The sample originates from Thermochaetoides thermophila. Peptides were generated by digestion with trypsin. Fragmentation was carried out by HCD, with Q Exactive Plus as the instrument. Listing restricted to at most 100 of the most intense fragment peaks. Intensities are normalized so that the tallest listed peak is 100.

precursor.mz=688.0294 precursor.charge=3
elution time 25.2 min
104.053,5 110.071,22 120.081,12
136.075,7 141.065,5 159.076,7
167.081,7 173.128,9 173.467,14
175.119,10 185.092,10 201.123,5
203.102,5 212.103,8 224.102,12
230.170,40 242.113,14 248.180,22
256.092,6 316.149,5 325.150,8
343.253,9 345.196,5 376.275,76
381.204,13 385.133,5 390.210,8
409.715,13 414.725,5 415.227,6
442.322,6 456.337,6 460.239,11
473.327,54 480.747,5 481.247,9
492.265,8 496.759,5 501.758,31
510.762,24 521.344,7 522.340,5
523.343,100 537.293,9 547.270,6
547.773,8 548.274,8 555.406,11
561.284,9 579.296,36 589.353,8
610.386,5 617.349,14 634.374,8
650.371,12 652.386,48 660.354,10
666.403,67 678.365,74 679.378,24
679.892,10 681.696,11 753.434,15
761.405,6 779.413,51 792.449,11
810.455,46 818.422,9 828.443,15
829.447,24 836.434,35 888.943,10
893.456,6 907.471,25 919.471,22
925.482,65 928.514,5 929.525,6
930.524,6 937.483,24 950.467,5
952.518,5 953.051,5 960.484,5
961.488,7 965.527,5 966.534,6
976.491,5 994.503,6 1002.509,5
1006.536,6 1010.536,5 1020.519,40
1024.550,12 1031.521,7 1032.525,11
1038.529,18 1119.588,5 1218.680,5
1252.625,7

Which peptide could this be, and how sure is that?
(tmt)-DFSVTGTTVDGTEFK(tmt)
How sure: secure, 99%
Other possibilities: none close

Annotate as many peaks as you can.
523.343 (y2); 376.275 (y1); 678.365 (b4); 925.482 (y6); 779.413 (b5); 652.386 (y3); 810.455 (y5); 230.170 (tag ion); 1020.519 (b8-18); 579.296 (b3); 836.434 (b6); 907.471 (y6-18); 937.483 (b7); 919.471 (b7-18); 1038.529 (b8); 753.434 (y4); 1024.550 (y7); 120.081 (immonium F); 650.371 (a4); 792.449 (y5-18); 185.092 (internal TT-18); 660.354 (b4-18); 561.284 (b3-18); 818.422 (b6-18); 173.128 (internal VT-28); 634.374 (y3-18); 492.265 (b2); 1252.625 (b10); 159.076 (internal TG); 761.405 (b5-18); 1006.536 (y7-18); 201.123 (internal VT); 345.196 (b1); 141.065 (internal TG-18); 203.102 (internal TT); 1119.588 (b9-18); 316.149 (internal TVD); 1010.536 (a8)